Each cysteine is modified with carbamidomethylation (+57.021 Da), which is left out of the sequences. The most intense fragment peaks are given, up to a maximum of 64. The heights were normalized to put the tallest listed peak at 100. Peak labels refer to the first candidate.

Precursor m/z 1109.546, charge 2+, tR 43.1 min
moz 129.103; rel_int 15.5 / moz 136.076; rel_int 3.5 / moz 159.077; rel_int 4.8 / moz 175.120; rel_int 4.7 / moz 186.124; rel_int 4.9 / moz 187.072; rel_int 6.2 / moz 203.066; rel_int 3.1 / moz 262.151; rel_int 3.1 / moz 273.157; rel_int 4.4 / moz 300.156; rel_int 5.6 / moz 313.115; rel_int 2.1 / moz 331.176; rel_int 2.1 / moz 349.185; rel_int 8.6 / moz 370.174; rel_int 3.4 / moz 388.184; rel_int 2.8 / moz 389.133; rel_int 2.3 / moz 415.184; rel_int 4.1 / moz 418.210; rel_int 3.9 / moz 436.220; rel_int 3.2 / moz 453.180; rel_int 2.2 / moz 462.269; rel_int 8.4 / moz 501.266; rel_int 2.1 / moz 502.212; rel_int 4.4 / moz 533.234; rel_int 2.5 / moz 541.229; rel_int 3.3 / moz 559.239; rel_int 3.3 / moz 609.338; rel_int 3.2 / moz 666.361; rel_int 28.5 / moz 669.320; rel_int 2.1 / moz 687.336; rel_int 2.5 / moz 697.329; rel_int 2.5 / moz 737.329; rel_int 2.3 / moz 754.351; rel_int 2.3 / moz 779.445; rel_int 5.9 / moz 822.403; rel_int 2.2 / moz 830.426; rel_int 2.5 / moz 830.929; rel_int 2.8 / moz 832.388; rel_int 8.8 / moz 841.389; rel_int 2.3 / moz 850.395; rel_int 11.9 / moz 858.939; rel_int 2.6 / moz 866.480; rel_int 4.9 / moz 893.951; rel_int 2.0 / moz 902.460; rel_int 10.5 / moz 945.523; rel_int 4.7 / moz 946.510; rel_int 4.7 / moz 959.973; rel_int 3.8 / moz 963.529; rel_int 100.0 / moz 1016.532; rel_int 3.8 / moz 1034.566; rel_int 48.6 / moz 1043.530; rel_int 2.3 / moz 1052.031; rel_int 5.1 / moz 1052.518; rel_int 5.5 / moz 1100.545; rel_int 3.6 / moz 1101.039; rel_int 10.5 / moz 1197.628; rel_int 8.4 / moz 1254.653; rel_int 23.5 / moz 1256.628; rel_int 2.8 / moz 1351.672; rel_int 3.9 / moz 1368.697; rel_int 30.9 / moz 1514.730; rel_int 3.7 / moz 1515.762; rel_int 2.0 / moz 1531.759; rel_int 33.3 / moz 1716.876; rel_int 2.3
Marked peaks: 175.120 is y1, 262.151 is y2, 349.185 is y3, 462.269 is y4, 609.338 is y5, 666.361 is y6, 779.445 is y7, 866.480 is y8, 963.529 is y9, 1034.566 is y10, 1197.628 is y11, 1254.653 is y12, 1368.697 is y13, 1531.759 is y14, 830.426 is y15++, 1716.876 is y16, 858.939 is y16++, 902.460 is y17++, 959.973 is y18++, 1052.031 is y20++, 187.072 is b2, 300.156 is b3, 415.184 is b4, 502.212 is b5, 559.239 is b6, 687.336 is b7, 850.395 is b8, 331.176 is y3-H2O, 945.523 is y9-H2O, 946.510 is y9-NH3, 1351.672 is y13-NH3, 1514.730 is y14-NH3, 893.951 is y17-NH3++, 541.229 is b6-H2O, 669.320 is b7-H2O, 832.388 is b8-H2O, 159.077 is a2, 822.403 is a8, 1100.545 is p-H2O++, 1101.039 is p-NH3++, 186.124 is int(GK), 203.066 is int(DS), 273.157 is int(SGK), 388.184 is int(DSGK), 436.220 is int(SGKY), 136.076 is imm. Y, 830.929 is y15++ isotope
ID: DALDSGKYNGYAPSIGFLSSR
Match probability: 0.99
Modifications: none
Elemental formula: C98H148N26O33
Calculated monoisotopic mass: 2217.0702 Da
Share of listed intensity explained: 88%
Protein match: Tyrosine aminotransferase (TAT, P17735)
Protein positions: 99-119
Species: Homo sapiens
Precursor neutral mass: 2217.077 Da
Order not fixed by the main ion series: none

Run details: The sample originates from Homo sapiens. Digestion enzyme: trypsin. Fragmentation was done with HCD.